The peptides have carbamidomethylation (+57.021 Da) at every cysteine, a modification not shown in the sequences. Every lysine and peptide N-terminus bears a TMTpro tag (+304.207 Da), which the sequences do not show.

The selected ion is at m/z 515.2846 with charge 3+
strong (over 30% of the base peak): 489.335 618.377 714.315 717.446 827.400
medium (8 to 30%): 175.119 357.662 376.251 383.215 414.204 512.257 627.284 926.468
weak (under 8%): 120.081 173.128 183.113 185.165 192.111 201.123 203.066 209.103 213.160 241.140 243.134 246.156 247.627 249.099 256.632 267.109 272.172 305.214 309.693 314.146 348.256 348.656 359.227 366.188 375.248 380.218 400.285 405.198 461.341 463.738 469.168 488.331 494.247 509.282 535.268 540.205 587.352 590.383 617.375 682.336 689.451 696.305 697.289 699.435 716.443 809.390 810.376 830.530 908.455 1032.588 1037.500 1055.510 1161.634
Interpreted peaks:
internal LS-CO 173.128
y1 175.119
internal LS-H2O 183.113
internal VL-CO 185.165
y3++ 192.111
internal LS 201.123
internal SD 203.066
internal HA 209.103
internal VL 213.160
internal IE 243.134
y2 246.156
y4-H2O++ 247.627
internal EH-H2O 249.099
y4++ 256.632
internal EH 267.109
cleaved tag 305.214
y5++ 314.146
a1 348.256
y6-H2O++ 348.656
y6++ 357.662
y3-NH3 366.188
b1 376.251
y3 383.215
y7-H2O++ 405.198
y7++ 414.204
a2 461.341
y8++ 463.738
internal SDEH 469.168
b2 489.335
y4-H2O 494.247
precursor-H2O+++ 509.282
y4 512.257
a3 590.383
b3 618.377
y5 627.284
a4 689.451
y6-H2O 696.305
y6-NH3 697.289
b4-H2O 699.435
y6 714.315
b4 717.446
y7-H2O 809.390
y7-NH3 810.376
y7 827.400
b5 830.530
y8-H2O 908.455
y8 926.468
b7 1032.588
y9-H2O 1037.500
y9 1055.510
b8 1161.634
Interpretation: AIEVLSDEHAR - almost certain, 99%
Modified residues: only the fixed ones
Calculated monoisotopic mass: 1542.8327 Da
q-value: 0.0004
From protein: Pre-mRNA-splicing factor SYF1 (Xab2, Q9DCD2)
Precursor neutral mass: 1542.832 Da
Stretches of unproven order: none

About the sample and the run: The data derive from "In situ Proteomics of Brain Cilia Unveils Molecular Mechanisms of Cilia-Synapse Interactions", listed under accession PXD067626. The sample is from Mus musculus. Sample details: extract: streptavidin-enriched biotinylated proteins; fraction: fraction 2. Proteins were digested with trypsin. Precursors were fragmented using HCD.